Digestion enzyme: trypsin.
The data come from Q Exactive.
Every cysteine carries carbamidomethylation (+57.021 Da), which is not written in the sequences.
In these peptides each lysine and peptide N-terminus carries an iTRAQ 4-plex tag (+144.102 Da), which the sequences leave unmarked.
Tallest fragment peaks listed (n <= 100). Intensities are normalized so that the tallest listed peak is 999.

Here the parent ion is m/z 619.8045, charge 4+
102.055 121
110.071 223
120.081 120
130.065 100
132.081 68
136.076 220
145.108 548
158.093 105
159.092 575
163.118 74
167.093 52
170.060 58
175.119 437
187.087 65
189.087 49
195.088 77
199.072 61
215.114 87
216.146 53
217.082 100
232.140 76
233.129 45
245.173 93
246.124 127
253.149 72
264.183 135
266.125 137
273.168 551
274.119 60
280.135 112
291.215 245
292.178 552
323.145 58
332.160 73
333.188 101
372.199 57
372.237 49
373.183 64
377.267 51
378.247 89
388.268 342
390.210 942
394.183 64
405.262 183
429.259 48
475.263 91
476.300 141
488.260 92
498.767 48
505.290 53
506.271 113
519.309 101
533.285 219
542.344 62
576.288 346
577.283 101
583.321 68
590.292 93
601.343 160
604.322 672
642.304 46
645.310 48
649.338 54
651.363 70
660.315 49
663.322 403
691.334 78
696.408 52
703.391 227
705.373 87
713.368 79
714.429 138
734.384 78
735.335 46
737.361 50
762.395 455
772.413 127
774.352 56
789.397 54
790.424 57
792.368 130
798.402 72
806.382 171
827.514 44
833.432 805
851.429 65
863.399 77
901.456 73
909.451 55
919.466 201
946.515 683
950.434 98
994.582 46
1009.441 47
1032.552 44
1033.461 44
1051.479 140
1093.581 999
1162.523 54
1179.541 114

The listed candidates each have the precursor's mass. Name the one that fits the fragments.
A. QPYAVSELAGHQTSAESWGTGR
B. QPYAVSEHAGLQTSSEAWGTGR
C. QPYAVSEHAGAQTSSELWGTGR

Final answer: A, QPYAVSELAGHQTSAESWGTGR. Tally of matched b and y ions: 20 for A, 17 for B and 11 for C.

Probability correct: 99%
Annotation: y_1 175.119, y_2 232.140, y_3 333.188, y_4 390.210, y_5 576.288, y_6 663.322, y_7 792.368, y_8 863.399, y_9 950.434, y_10 1051.479, y_11 1179.541, b_1 273.168, b_3 533.285, b_4 604.322, b_5 703.391, b_6 790.424, b_7 919.466, b_8 1032.552, b_11^2 649.338, b_12^2 713.368, y_1-NH3 158.093, y_2-NH3 215.114, y_4-H2O 372.199, y_4-NH3 373.183, y_5-NH3^2 280.135, y_6-H2O 645.310, y_7-H2O 774.352, y_11-NH3 1162.523, b_6-H2O 772.413, b_7-H2O 901.456, b_14-H2O^2 798.402, a_1 245.173, a_3 505.290, int(GH-CO) 167.093, int(TS) 189.087, int(GH) 195.088, int(SE-H2O) 199.072, int(SE) 217.082, int(SW-CO) 246.124, int(HQ) 266.125, int(SW) 274.119, int(GHQ) 323.145, int(PYA) 332.160, int(AGHQ) 394.183, Imm-E 102.055, Imm-H 110.071, Imm-Y 136.076, Imm-W 159.092, whole tag 145.108